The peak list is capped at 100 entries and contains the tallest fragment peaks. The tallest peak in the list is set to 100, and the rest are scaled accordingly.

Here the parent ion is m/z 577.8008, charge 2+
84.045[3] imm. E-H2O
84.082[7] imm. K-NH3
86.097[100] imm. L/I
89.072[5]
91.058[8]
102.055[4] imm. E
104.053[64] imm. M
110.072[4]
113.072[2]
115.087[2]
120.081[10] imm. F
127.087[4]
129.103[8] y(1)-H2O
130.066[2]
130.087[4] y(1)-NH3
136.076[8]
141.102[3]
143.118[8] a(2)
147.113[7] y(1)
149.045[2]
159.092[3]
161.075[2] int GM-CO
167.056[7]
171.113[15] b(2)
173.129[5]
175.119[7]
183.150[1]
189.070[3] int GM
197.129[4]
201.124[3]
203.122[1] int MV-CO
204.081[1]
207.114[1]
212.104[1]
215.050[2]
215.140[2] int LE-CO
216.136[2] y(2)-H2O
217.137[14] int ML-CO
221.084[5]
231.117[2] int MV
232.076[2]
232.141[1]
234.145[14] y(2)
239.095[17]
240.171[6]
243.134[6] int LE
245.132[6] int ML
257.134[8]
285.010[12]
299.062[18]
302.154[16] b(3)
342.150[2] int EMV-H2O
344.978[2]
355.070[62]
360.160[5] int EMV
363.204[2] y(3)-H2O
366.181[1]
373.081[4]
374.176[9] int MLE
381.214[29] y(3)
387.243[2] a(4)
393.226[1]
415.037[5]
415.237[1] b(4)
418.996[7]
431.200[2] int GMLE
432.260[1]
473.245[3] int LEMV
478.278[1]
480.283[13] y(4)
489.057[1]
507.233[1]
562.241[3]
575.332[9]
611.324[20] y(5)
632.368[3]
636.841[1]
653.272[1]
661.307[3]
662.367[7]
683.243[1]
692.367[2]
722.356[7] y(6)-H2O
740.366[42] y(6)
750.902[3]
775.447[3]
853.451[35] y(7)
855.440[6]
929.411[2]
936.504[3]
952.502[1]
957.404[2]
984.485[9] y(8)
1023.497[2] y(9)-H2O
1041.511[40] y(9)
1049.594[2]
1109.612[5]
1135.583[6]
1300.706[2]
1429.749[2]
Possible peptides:
- LGMLEMVFSK 0.99
Mods: none
Chemical formula: C52H87N11O14S2
Error: -0.4 ppm
Intensity explained: 63%
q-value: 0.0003
Measured neutral mass: 1153.587 Da
Order taken from the database: none

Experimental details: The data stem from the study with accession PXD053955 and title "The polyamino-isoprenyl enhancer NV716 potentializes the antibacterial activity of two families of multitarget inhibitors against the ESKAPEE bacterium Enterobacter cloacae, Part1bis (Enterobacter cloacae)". Source species: Enterobacter cloacae. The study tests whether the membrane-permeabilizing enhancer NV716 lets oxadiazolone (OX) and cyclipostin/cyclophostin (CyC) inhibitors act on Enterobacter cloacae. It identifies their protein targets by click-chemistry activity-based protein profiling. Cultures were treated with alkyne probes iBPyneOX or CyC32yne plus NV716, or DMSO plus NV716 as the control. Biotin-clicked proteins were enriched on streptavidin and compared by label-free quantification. Enzymatic digestion was performed using trypsin. The instrument in this experiment was Q Exactive Plus. Note that fragments of known charge are reported as if singly charged.